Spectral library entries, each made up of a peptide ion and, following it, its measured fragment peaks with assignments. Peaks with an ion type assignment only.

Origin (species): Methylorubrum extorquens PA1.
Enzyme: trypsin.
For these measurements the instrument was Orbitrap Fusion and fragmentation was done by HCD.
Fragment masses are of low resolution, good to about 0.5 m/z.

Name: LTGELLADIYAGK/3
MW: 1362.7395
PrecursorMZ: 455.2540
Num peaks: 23
136.15 20 immonium Y
147.18 22 y1
187.19 31 a2
204.14 52 y2
215.17 15 b2
275.21 67 y3
401.17 60 b4
402.24 11 b4 M+1
438.21 100 y4
439.09 18 y4 M+1
486.28 16 a5
496.27 24 b5-18
497.46 6 b5-18 M+1
514.28 42 b5
515.26 8 b5 M+1
534.29 9 y5-17
551.33 48 y5
552.30 17 y5 M+1
627.29 7 b6
666.41 52 y6
667.46 17 y6 M+1
737.47 71 y7
738.58 12 y7 M+1
Probability correct: 99%

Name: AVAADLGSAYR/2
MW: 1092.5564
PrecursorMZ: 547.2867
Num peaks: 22
136.08 7 immonium Y
143.09 100 a2
157.21 6 y1-18
171.05 62 b2
175.14 19 y1
242.16 43 b3
285.16 11 a4
313.18 8 b4
338.20 7 y2
428.11 6 b5
496.29 22 y4
541.33 9 b6
553.35 79 y5
554.36 9 y5 M+1
666.41 42 y6
685.24 7 b8
781.45 43 y7
782.43 6 y7 M+1
852.54 23 y8
853.54 14 y8 M+1
923.57 61 y9
924.58 14 y9 M+1
Probability correct: 99%